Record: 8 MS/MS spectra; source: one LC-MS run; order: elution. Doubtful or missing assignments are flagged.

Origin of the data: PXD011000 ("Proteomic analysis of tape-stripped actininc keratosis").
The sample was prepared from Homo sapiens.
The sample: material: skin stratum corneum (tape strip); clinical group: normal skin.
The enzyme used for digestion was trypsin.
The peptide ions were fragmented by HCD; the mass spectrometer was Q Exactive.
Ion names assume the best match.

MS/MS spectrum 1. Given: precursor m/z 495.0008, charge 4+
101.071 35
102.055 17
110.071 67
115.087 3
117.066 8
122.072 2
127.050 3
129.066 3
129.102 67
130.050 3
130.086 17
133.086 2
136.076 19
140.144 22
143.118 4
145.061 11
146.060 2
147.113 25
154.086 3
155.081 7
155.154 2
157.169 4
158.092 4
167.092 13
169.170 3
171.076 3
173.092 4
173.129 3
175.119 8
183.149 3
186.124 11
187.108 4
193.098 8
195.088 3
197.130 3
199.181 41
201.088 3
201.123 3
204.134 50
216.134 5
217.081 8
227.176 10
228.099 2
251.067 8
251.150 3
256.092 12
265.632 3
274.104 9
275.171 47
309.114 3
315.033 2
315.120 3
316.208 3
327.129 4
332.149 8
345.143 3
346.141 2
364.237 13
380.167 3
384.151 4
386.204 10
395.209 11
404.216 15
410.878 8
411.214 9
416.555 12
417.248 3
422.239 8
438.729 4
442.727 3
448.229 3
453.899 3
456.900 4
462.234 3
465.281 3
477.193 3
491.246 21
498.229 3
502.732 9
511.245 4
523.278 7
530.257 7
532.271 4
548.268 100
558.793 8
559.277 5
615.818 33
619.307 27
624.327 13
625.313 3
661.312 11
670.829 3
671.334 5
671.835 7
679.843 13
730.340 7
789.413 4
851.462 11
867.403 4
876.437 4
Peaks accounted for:
147.113	y1 +K
204.134	y2 +G
275.171	y3 +A
404.216	y4 +E
491.246	y5 +S
548.268	y6 +G
619.307	y7 +A
227.176	b2 +LI
364.237	b3 +H
251.150	b4 2+ +H
851.462	b7 +GVH(cam)
523.278	b9 2+ +HG
558.793	b10 2+ +A
615.818	b11 2+ +N
410.878	b11 3+
679.843	b12 2+ +Q
129.102	y1-H2O
130.086	y1-NH3
186.124	y2-H2O
187.108	y2-NH3
386.204	y4-H2O
530.257	y6-H2O
265.632	y6-H2O 2+
730.340	y8-NH3
867.403	y17-NH3 2+
671.334	b12-NH3 2+
199.181	a2
117.066	internal GS-CO
127.050	internal GS-H2O
129.066	internal GA
145.061	internal GS
167.092	internal HG-CO
173.092	internal EA-CO
195.088	internal HG
201.088	internal EA
217.081	internal SE
256.092	internal GSE-H2O
274.104	internal GSE
332.149	internal H(cam)H
345.143	internal AGSE
380.167	internal HGAN
101.071	immonium Q
102.055	immonium E
110.071	immonium H
411.214	b11 3+ isotope
Top hit: LIHHGVH(cam)HGANQAGSEAGK (45%); LIHH(cam)GVHHGANQAGSEAGK (15%); LIHHGVHH(cam)GANQAGSEAGK (10%); something else (30%)
The site of the modification is ambiguous.
Precursor neutral mass: 1975.974 Da

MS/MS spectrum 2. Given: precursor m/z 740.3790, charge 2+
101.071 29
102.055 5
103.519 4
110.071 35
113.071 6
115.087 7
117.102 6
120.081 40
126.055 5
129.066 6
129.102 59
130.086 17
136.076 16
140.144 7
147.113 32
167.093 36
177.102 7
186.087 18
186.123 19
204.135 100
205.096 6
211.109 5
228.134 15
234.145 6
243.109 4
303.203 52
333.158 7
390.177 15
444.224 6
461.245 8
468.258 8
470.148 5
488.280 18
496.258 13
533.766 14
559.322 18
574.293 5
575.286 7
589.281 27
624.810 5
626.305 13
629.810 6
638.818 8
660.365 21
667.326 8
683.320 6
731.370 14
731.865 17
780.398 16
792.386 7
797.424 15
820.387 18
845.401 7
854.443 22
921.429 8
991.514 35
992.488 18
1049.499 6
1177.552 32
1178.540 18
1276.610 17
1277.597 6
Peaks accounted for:
147.113	y1 +K
204.135	y2 +G
303.203	y3 +V
488.280	y5 +GQ
559.322	y6 +A
660.365	y7 +T
854.443	y8 +H(cam)
991.514	y9 +H
496.258	y9 2+
574.293	y11 2+ +GV
205.096	b2 +FG
333.158	b3 +Q
390.177	b4 +G
626.305	b6 +VH
820.387	b7 +H(cam)
921.429	b8 +T
992.488	b9 +A
1049.499	b10 +G
1177.552	b11 +Q
589.281	b11 2+
1276.610	b12 +V
638.818	b12 2+
667.326	b13 2+ +G
129.102	y1-H2O
130.086	y1-NH3
186.123	y2-H2O
629.810	b12-H2O 2+
177.102	a2
731.370	precursor-H2O 2+
731.865	precursor-NH3 2+
129.066	internal AG
186.087	internal GQ
228.134	internal QV
243.109	internal GQG
101.071	immonium Q
110.071	immonium H
120.081	immonium F
Top hit: FGQGVHH(cam)TAGQVGK (45%); FGQGVH(cam)HTAGQVGK (30%); something else (25%)
The site of the modification is ambiguous.
Precursor neutral mass: 1478.743 Da

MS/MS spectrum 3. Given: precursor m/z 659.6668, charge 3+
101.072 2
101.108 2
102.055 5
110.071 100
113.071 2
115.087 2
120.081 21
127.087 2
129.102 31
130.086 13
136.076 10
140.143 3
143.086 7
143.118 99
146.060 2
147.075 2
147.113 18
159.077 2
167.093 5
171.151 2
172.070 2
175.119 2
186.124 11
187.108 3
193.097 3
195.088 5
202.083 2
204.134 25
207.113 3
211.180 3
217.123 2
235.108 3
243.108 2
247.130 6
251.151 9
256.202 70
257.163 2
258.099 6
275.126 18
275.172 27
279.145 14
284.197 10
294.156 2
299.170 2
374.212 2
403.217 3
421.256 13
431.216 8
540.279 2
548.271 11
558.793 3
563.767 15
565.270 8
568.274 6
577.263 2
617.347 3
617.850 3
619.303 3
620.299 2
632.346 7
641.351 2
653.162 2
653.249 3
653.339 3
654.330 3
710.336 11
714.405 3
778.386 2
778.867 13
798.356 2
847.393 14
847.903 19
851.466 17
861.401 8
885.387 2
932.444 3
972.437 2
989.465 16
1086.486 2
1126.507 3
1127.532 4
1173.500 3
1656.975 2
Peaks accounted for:
147.113	y1 +K
204.134	y2 +G
275.172	y3 +A
548.271	y6 +GSE
619.303	y7 +A
861.401	y9 +NQ
932.444	y10 +A
989.465	y11 +G
563.767	y12 2+ +H
710.336	y15 2+ +GVH
778.867	y16 2+ +H
847.393	y17 2+ +H
565.270	y17 3+
284.197	b2 +(cam)-LI
421.256	b3 +H
714.405	b6 +HGV
851.466	b7 +H
558.793	b10 2+ +HGA
129.102	y1-H2O
130.086	y1-NH3
186.124	y2-H2O
187.108	y2-NH3
257.163	y3-H2O
972.437	y11-NH3
299.170	b5-H2O 2+
778.386	b15-H2O 2+
143.118	a1
256.202	a2
167.093	internal HG-CO
195.088	internal HG
243.108	internal NQ
247.130	internal HH-CO
251.151	internal IH
275.126	internal HH
294.156	internal HGV
431.216	internal HHGV
101.072	immonium Q
101.108	immonium K
102.055	immonium E
110.071	immonium H
Top hit: (cam)-LIHHGVHHGANQAGSEAGK (70%); something else (30%)
Precursor neutral mass: 1975.979 Da

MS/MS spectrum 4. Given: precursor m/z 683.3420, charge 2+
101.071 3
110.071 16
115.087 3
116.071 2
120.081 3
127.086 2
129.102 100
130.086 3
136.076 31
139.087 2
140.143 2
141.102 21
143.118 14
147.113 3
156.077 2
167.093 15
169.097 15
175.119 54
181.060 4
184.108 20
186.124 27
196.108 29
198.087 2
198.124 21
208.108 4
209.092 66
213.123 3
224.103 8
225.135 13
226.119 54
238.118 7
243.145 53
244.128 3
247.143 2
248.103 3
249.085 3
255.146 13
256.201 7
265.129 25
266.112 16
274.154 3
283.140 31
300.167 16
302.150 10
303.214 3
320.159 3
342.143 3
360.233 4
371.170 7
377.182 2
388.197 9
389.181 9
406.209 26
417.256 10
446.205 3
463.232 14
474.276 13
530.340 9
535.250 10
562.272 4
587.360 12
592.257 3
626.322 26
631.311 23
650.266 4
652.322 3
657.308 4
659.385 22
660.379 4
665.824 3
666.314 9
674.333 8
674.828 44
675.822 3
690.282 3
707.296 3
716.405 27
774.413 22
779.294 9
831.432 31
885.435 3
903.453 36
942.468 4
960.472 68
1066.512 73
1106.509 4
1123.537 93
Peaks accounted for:
175.119	y1 +R
303.214	y2 +K
417.256	y3 +N
530.340	y4 +I
659.385	y5 +E
831.432	y6 +D(cam)
960.472	y7 +E
1123.537	y8 +Y
562.272	y8 2+
626.322	y9 2+ +K
243.145	b2 +NK
406.209	b3 +Y
535.250	b4 +E
707.296	b5 +D(cam)
942.468	y7-H2O
1106.509	y8-NH3
225.135	b2-H2O
226.119	b2-NH3
388.197	b3-H2O
389.181	b3-NH3
674.333	precursor-H2O 2+
674.828	precursor-NH3 2+
136.076	immonium Y
Top hit: NKYED(cam)EINKR (40%); NKYEDE(cam)INKR (30%); something else (30%)
The site of the modification is ambiguous.
Precursor neutral mass: 1364.669 Da

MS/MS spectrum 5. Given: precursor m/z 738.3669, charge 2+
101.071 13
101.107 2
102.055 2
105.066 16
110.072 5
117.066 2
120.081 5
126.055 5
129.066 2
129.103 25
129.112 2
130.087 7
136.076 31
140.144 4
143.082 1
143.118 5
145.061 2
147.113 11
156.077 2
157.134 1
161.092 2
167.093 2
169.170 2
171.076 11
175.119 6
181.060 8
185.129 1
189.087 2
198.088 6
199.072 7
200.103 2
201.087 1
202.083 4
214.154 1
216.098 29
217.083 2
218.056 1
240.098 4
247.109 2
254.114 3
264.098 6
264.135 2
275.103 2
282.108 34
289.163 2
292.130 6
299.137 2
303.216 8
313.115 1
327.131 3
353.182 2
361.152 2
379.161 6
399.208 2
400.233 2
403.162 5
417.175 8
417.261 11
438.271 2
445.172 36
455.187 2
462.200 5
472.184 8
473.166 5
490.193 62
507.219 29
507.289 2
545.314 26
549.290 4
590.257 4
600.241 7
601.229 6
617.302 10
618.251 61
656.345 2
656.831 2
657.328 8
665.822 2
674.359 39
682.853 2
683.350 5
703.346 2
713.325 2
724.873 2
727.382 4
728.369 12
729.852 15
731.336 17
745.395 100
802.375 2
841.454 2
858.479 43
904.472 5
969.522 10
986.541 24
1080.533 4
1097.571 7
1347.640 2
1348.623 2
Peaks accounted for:
147.113	y1 +K
303.216	y2 +R
417.261	y3 +N
545.314	y4 +Q
674.359	y5 +E
745.395	y6 +A
858.479	y7 +L
986.541	y8 +Q
1097.571	y9 +E(-h2o)
549.290	y9 2+
216.098	b2 +SQ
379.161	b3 +Y
490.193	b4 +E(-h2o)
618.251	b5 +Q
731.336	b6 +L
802.375	b7 +A
129.103	y1-H2O
130.087	y1-NH3
400.233	y3-NH3
656.345	y5-H2O
657.328	y5-NH3
727.382	y6-H2O
728.369	y6-NH3
841.454	y7-NH3
198.088	b2-H2O
199.072	b2-NH3
361.152	b3-H2O
472.184	b4-H2O
473.166	b4-NH3
600.241	b5-H2O
601.229	b5-NH3
713.325	b6-H2O
462.200	a4
590.257	a5
703.346	a6
729.852	precursor-NH3 2+
157.134	internal LA-CO
185.129	internal LA
201.087	internal AE
240.098	internal E(-h2o)Q
247.109	internal YE(-h2o)-CO
264.135	internal QY-CO
275.103	internal YE(-h2o)
292.130	internal QY
353.182	internal E(-h2o)QL
399.208	internal QNR
403.162	internal QYE(-h2o)
101.071	immonium Q
101.107	immonium K
102.055	immonium E
136.076	immonium Y
Top hit: SQYE(-h2o)QLAEQNRK (90%)
Chemical formula: C62H98N20O22; Precursor error: +1.9 ppm; Protein's organism: Homo sapiens; Precursor neutral mass: 1474.719 Da

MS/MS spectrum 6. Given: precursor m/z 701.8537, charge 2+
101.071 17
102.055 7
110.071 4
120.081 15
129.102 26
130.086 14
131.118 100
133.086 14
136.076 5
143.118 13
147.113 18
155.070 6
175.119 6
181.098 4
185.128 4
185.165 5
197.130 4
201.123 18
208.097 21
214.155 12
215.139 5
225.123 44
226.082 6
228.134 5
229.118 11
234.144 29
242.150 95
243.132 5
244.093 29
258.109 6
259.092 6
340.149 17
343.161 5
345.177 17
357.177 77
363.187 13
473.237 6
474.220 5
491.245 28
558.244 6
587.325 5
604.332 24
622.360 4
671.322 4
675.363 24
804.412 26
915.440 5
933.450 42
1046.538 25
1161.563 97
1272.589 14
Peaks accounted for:
147.113	y1 +K
234.144	y2 +S
363.187	y3 +Q(deam)
491.245	y4 +Q
604.332	y5 +L
675.363	y6 +A
804.412	y7 +E
933.450	y8 +E
1046.538	y9 +L
1161.563	y10 +D
242.150	b2 +LQ
357.177	b3 +D
129.102	y1-H2O
130.086	y1-NH3
345.177	y3-H2O
473.237	y4-H2O
474.220	y4-NH3
915.440	y8-H2O
1272.589	y11-NH3
225.123	b2-NH3
340.149	b3-NH3
214.155	a2
185.128	internal AL
201.123	internal DL-CO
215.139	internal LE-CO
229.118	internal DL
243.132	internal LE
244.093	internal QD
258.109	internal QQ(deam)
259.092	internal EE
101.071	immonium Q
102.055	immonium E
Top hit: LQDLEEALQQ(deam)SK (98%)
Chemical formula: C59H99N15O24; Precursor error: -4.2 ppm; Protein's organism: Homo sapiens; Precursor neutral mass: 1401.693 Da

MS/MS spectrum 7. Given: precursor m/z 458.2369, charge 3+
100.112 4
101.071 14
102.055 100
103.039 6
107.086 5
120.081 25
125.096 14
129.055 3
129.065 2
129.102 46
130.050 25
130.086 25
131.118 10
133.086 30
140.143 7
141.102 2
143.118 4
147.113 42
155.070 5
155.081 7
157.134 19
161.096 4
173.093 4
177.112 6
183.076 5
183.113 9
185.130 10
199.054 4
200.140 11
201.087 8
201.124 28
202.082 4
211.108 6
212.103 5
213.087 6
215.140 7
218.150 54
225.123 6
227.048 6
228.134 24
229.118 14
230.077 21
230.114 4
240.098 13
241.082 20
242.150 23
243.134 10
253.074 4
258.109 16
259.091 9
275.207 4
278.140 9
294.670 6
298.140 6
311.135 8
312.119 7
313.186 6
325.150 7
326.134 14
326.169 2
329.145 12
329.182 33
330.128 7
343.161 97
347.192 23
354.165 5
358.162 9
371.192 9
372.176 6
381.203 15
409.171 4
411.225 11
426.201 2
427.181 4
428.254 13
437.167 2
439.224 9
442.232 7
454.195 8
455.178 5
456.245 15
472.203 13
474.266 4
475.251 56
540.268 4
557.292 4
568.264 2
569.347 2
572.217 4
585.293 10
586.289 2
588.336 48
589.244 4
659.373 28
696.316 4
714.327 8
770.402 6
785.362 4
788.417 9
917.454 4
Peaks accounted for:
147.113	y1 +K
218.150	y2 +A
347.192	y3 +Q(deam)
475.251	y4 +Q
588.336	y5 +L
294.670	y5 2+
659.373	y6 +A
788.417	y7 +E
917.454	y8 +E
228.134	b2 +LN
343.161	b3 +D
456.245	b4 +L
585.293	b5 +E
714.327	b6 +E
785.362	b7 +A
129.102	y1-H2O
130.086	y1-NH3
201.124	y2-NH3
329.182	y3-H2O
770.402	y7-H2O
211.108	b2-NH3
325.150	b3-H2O
326.134	b3-NH3
568.264	b5-NH3
696.316	b6-H2O
200.140	a2
428.254	a4
557.292	a5
157.134	internal AL-CO
173.093	internal EA-CO
183.076	internal EA-H2O
185.130	internal AL
201.087	internal EA
202.082	internal ND-CO
215.140	internal LE-CO
225.123	internal LE-H2O
229.118	internal DL
230.077	internal ND
230.114	internal QQ(deam)-CO
241.082	internal EE-H2O
242.150	internal LQ
243.134	internal LE
258.109	internal QQ(deam)
259.091	internal EE
312.119	internal EEA-H2O
313.186	internal ALQ
329.145	internal QQ(deam)A
330.128	internal EEA
354.165	internal LEE-H2O
358.162	internal DLE
371.192	internal LQQ(deam)
372.176	internal LEE
442.232	internal EALQ
472.203	internal NDLE
101.071	immonium Q
102.055	immonium E
Top hit: LNDLEEALQQ(deam)AK (95%)
Chemical formula: C58H97N15O23; Precursor error: +0.5 ppm; Protein's organism: Homo sapiens; Precursor neutral mass: 1371.689 Da

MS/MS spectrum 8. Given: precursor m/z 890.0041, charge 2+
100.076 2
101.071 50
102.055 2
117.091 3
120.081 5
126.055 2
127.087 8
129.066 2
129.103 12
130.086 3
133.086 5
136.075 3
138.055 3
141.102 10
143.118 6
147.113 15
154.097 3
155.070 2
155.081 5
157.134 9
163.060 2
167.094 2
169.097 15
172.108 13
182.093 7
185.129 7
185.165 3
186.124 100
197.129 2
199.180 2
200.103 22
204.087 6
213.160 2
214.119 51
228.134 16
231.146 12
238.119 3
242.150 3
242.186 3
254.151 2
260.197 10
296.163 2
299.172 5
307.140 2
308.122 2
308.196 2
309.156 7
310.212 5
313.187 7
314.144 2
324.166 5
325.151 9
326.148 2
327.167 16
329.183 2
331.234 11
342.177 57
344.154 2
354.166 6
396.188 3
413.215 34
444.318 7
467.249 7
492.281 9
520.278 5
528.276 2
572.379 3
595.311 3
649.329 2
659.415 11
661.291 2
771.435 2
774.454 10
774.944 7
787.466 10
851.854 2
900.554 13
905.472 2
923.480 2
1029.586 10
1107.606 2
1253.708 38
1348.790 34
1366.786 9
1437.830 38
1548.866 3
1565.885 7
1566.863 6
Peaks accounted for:
147.113	y1 +K
260.197	y2 +L
331.234	y3 +A
444.318	y4 +L
572.379	y5 +Q
659.415	y6 +S
787.466	y7 +Q
900.554	y8 +L
1029.586	y9 +E
1253.708	y11 +E(-h2o)I
1366.786	y12 +L
1437.830	y13 +A
1565.885	y14 +Q
214.119	b2 +NV
342.177	b3 +Q
413.215	b4 +A
129.103	y1-H2O
130.086	y1-NH3
242.186	y2-H2O
1348.790	y12-H2O
1548.866	y14-NH3
324.166	b3-H2O
325.151	b3-NH3
396.188	b4-NH3
186.124	a2
157.134	internal AL-CO
172.108	internal QA-CO
185.129	internal AL
200.103	internal QA
228.134	internal VQ
242.150	internal LQ
296.163	internal ALE(-h2o)
299.172	internal VQA
313.187	internal QAL
326.148	internal QSQ-H2O
329.183	internal LQS
344.154	internal QSQ
354.166	internal E(-h2o)IE
467.249	internal LE(-h2o)IE
101.071	immonium Q
102.055	immonium E
Top hit: NVQALE(-h2o)IELQSQLALK (85%); NVQALEIE(-h2o)LQSQLALK (5%)
The site of the modification is ambiguous.
Chemical formula: C79H135N21O25; Precursor error: -0.1 ppm; Protein's organism: Homo sapiens; Precursor neutral mass: 1777.994 Da